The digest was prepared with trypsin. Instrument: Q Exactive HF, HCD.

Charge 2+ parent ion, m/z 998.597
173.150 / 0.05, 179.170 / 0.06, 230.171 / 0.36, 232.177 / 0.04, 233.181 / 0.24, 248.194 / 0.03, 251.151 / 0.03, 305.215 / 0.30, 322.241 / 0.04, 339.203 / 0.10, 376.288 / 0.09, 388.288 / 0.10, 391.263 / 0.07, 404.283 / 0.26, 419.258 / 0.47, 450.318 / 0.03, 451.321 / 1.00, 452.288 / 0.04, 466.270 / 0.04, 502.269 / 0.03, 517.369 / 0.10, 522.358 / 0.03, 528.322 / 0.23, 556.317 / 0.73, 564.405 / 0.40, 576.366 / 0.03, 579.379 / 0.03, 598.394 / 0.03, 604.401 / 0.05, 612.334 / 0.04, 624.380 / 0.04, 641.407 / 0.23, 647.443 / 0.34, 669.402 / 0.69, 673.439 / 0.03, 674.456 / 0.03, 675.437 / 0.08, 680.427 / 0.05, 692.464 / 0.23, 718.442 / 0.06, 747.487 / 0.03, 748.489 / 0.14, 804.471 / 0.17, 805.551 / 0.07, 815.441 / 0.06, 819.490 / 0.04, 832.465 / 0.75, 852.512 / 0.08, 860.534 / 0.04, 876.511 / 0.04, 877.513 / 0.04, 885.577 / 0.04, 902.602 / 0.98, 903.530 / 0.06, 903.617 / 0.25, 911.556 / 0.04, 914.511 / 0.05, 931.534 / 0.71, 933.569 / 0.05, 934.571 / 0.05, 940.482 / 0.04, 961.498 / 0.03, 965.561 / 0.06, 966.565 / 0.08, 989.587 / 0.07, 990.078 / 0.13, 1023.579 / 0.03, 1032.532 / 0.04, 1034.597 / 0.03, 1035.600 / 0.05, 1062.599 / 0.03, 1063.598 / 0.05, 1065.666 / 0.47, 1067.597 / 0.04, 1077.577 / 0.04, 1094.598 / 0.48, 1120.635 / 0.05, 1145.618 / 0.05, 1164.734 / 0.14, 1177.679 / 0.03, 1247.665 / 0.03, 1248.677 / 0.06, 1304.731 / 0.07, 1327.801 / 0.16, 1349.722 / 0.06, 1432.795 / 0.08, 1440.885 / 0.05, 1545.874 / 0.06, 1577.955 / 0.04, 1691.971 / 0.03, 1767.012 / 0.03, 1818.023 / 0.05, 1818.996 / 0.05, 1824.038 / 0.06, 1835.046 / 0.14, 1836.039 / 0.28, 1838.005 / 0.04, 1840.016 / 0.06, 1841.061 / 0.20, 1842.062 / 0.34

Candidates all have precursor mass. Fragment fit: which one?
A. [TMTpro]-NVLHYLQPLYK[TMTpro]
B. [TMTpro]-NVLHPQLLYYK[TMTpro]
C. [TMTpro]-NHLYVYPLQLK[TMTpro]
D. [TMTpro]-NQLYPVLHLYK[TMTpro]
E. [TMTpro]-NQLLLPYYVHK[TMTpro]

[TMTpro]-NHLYVYPLQLK[TMTpro], listed as C. How many b and y ions match? 7 for A, 4 for B, 20 for C, 4 for D and 4 for E.

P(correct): 99%
Ions assigned: y1 = 451.32 | y2 = 564.41 | y3 = 692.46 | y4 = 805.55 | y5 = 902.60 | y6 = 1065.67 | y7 = 1164.73 | y8 = 1327.80 | y9 = 1440.89 | y10 = 1577.96 | b1 = 419.26 | b2 = 556.32 | b3 = 669.40 | b4 = 832.47 | b5 = 931.53 | b5^2 = 466.27 | b6 = 1094.60 | b8 = 1304.73 | b9 = 1432.80 | b10 = 1545.87 | y3-H2O = 674.46 | y3-NH3 = 675.44 | y5-NH3 = 885.58 | b4-NH3 = 815.44 | b5-NH3 = 914.51 | b6-NH3 = 1077.58 | a1 = 391.26 | a2 = 528.32 | a3 = 641.41 | a4 = 804.47 | prec-H2O^2 = 989.59 | prec-NH3^2 = 990.08 | internal HL = 251.15 | internal PLQ = 339.20 | internal PLQL = 452.29 | internal YPLQ = 502.27 | tag ion = 305.22